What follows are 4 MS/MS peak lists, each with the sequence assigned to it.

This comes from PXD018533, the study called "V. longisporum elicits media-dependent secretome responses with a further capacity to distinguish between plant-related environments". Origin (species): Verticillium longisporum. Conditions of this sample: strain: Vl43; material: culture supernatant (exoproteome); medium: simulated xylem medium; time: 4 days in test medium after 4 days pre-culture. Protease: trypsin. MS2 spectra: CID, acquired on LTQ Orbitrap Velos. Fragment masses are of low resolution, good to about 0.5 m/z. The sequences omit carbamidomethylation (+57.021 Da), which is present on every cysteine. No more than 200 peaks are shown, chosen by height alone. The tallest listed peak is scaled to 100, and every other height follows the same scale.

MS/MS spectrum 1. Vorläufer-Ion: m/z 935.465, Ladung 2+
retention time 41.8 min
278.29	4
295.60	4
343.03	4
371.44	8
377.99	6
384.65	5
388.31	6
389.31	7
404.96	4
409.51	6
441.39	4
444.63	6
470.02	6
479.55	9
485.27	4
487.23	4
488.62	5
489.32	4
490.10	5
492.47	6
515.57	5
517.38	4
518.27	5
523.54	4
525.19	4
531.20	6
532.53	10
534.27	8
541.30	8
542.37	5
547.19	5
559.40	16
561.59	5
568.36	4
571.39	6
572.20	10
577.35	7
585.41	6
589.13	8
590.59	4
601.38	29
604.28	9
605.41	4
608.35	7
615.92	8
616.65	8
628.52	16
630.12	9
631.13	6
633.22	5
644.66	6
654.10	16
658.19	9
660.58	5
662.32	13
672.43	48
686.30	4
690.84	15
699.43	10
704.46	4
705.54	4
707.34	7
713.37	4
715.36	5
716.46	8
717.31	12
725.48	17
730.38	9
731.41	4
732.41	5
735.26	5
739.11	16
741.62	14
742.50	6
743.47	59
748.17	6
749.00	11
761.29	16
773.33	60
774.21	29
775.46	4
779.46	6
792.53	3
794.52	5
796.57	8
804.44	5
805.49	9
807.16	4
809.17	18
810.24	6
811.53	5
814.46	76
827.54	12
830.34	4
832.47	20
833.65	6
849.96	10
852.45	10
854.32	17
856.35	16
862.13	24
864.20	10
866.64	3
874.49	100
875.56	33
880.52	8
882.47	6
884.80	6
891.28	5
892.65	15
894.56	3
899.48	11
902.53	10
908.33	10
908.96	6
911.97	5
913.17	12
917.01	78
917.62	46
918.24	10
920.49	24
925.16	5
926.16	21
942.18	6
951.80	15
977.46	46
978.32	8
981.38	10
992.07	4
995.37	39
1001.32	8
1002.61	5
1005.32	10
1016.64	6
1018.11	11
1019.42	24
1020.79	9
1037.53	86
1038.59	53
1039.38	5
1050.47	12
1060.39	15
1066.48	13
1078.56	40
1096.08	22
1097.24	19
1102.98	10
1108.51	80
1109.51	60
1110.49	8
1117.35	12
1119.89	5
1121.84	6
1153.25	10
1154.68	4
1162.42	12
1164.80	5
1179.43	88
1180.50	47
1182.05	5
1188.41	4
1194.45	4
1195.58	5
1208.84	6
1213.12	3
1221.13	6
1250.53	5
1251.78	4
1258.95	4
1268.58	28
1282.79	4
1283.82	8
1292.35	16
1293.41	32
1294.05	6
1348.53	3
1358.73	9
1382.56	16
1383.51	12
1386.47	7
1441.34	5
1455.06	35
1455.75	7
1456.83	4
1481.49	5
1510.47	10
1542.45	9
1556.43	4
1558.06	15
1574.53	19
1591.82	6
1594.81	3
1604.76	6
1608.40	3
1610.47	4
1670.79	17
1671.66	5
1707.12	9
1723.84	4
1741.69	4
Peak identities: 388.31 (y3), 487.23 (y4), 601.38 (y5), 716.46 (y6), 773.33 (y7), 874.49 (y8), 1037.53 (y9), 1108.51 (y10), 1179.43 (y11), 1455.75 (y13), 1670.79 (y16), 761.29 (b8), 832.47 (b9), 995.37 (b10), 1268.58 (b13), 1382.56 (b14), 814.46 (b9-H2O), 977.46 (b10-H2O), 1078.56 (b11-H2O), 1250.53 (b13-H2O), 662.32 (a7), 804.44 (a9), 926.16 (precursor-H2O 2+), 774.21 (y7 13C), 833.65 (b9 13C), 875.56 (y8 13C), 978.32 (b10-H2O 13C), 1038.59 (y9 13C), 1109.51 (y10 13C), 1180.50 (y11 13C), 1383.51 (b14 13C), 1456.83 (y13 13C), 1671.66 (y16 13C)
Proposed peptide: TPGGTYLAAYTGDNVQLK as its M+1 isotope
Assignment confidence: probable, 85%

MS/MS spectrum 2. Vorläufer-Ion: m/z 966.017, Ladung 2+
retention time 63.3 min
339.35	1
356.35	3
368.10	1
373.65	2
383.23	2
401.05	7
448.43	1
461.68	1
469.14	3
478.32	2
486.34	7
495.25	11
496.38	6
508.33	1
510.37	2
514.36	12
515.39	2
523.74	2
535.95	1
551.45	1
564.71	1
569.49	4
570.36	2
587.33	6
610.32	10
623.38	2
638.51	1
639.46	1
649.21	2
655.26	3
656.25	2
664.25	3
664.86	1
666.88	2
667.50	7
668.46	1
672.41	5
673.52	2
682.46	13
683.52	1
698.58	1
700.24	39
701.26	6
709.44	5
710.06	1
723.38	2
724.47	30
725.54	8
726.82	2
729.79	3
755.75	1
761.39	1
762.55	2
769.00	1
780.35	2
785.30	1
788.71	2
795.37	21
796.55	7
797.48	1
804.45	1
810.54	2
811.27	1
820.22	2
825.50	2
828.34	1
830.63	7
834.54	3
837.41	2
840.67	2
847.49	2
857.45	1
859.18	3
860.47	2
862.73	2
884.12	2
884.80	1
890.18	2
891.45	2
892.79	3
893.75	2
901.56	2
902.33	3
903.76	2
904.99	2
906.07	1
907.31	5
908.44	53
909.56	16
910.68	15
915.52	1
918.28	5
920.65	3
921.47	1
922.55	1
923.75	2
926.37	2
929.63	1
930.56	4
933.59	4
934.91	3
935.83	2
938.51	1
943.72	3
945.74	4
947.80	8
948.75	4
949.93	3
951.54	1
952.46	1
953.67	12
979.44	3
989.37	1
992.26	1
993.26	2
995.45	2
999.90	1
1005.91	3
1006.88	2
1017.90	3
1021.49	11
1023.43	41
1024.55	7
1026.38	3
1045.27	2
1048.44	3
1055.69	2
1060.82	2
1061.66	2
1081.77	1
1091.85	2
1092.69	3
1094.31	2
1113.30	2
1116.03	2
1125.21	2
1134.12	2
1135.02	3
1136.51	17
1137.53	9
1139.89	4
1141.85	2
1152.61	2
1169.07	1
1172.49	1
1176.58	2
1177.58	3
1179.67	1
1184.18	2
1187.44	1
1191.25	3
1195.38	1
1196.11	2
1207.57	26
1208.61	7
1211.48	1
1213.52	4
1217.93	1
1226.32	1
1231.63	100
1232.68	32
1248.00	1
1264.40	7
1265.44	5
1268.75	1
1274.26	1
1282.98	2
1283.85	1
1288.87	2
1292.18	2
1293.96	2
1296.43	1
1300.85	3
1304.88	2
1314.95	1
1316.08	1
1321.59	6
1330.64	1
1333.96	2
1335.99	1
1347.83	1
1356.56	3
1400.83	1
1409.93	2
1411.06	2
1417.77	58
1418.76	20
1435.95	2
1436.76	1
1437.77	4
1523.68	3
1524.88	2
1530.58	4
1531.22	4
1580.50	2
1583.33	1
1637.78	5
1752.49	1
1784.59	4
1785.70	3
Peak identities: 495.25 (y4), 610.32 (y5), 724.47 (y7), 795.37 (y8), 908.44 (y9), 1021.49 (y10), 1231.63 (y12), 1417.77 (y13), 401.05 (b4), 514.36 (b5), 700.24 (b6), 1023.43 (b9), 1136.51 (b10), 1207.57 (b11), 1523.68 (b15), 1637.78 (b16), 478.32 (y4-NH3), 891.45 (y9-NH3), 383.23 (b4-H2O), 682.46 (b6-H2O), 486.34 (a5), 672.41 (a6), 515.39 (b5 13C), 683.52 (b6-H2O 13C), 701.26 (b6 13C), 725.54 (y7 13C), 796.55 (y8 13C), 909.56 (y9 13C), 1024.55 (b9 13C), 1137.53 (b10 13C), 1208.61 (b11 13C), 1232.68 (y12 13C)
Proposed peptide: ITGEIWPLILAGGN[+0.9840]SNFK
Assignment confidence: probable, 90%
Runners-up: ITGEIWPLILAGGNSN[+0.9840]FK (unlikely, 5%)
The fragments leave the site open.

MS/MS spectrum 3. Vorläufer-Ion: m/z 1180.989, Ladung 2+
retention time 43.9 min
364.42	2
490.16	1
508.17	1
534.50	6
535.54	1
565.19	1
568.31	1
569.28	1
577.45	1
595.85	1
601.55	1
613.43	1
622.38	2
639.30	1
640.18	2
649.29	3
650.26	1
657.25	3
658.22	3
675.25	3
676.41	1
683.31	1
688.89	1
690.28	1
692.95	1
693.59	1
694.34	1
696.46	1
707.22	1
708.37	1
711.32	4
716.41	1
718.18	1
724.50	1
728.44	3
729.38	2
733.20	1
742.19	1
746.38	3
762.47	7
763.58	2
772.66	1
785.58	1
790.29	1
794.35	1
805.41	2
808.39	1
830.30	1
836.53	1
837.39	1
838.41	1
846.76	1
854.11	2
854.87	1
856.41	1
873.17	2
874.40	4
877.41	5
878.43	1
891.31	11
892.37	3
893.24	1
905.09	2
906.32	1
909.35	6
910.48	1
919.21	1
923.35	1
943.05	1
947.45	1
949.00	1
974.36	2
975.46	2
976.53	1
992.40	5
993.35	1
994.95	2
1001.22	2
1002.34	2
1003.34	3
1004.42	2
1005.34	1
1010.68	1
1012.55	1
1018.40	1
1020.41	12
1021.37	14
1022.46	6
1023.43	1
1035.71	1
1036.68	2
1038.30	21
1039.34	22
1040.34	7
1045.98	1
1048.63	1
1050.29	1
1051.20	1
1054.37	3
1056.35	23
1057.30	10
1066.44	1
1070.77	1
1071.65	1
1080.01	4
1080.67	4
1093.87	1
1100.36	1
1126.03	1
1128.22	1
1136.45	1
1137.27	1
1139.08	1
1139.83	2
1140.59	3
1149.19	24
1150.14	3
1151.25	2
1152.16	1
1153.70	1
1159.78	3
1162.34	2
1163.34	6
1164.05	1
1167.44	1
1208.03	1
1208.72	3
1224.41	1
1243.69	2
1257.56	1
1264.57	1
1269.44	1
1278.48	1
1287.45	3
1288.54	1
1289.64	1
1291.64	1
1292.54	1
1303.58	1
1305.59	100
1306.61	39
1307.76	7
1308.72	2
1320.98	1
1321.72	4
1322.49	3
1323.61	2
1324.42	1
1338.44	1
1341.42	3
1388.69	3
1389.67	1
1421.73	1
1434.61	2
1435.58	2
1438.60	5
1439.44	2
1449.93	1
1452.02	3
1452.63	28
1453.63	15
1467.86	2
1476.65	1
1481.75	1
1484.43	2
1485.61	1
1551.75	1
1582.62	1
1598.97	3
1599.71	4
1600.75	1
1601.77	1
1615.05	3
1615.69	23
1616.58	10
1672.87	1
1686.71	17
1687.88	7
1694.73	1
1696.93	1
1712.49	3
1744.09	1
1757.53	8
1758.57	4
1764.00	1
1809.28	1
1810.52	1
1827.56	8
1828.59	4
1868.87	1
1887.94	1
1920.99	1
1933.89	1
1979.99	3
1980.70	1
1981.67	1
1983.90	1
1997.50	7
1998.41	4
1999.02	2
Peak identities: 649.29 (y6), 762.47 (y7), 877.41 (y8), 1020.41 (y9), 1305.59 (y12), 1452.63 (y13), 1615.69 (y14), 1686.71 (y15), 1080.01 (y20 2+), 675.25 (b7), 746.38 (b8), 909.35 (b9), 1056.35 (b10), 1341.42 (b13), 1484.43 (b14), 1599.71 (b15), 1827.56 (b17), 1003.34 (y9-NH3), 1434.61 (y13-H2O), 657.25 (b7-H2O), 891.31 (b9-H2O), 1038.30 (b10-H2O), 1039.34 (b10-NH3), 650.26 (y6 13C), 676.41 (b7 13C), 763.58 (y7 13C), 878.43 (y8 13C), 910.48 (b9 13C), 1004.42 (y9-NH3 13C), 1040.34 (b10-NH3 13C), 1057.30 (b10 13C), 1306.61 (y12 13C), 1453.63 (y13 13C), 1485.61 (b14 13C), 1600.75 (b15 13C), 1616.58 (y14 13C), 1687.88 (y15 13C), 1828.59 (b17 13C)
Proposed peptide: SDGTNEAAYM[+15.9949]PGME[+14.0157]DLDGIGCK
Assignment confidence: probable, 90%

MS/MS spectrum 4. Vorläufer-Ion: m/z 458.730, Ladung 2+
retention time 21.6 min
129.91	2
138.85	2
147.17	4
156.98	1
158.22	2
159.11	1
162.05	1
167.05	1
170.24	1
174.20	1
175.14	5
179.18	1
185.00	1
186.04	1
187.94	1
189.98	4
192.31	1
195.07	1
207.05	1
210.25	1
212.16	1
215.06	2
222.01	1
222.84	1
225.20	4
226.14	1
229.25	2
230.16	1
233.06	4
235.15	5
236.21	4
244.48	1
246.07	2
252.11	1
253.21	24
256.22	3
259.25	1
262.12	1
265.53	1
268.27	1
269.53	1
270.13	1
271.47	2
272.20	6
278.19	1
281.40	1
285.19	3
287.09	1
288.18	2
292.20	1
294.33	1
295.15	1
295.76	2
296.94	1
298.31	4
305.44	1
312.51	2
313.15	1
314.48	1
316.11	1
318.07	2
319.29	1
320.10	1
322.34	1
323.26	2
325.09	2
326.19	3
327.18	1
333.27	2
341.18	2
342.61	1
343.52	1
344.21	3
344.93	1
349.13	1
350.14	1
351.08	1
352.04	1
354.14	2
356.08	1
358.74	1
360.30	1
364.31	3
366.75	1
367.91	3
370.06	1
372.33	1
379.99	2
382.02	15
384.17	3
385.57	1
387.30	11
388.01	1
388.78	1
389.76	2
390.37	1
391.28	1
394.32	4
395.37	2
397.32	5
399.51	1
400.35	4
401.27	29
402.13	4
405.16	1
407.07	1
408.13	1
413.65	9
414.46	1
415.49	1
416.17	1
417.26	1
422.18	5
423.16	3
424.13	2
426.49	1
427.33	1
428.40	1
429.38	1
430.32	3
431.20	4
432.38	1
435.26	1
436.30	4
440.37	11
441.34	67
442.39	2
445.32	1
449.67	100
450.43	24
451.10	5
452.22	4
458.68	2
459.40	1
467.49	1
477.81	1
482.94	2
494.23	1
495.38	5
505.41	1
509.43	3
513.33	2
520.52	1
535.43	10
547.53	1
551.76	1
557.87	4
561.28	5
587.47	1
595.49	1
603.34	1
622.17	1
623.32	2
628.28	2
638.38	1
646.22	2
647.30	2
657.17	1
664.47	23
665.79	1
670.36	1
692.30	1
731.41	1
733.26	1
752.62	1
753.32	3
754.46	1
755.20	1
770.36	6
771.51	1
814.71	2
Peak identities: 147.17 (y1), 535.43 (y4), 664.47 (y5), 401.27 (y6 2+), 253.21 (b2), 382.02 (b3), 495.38 (b4), 623.32 (b5), 770.36 (b6), 235.15 (b2-H2O), 364.31 (b3-H2O), 753.32 (b6-NH3), 225.20 (a2), 354.14 (a3), 449.67 (precursor-H2O 2+), 754.46 (b6-NH3 13C), 771.51 (b6 13C)
Proposed peptide: N[+0.9840]HELQFK
Assignment confidence: confident, 99%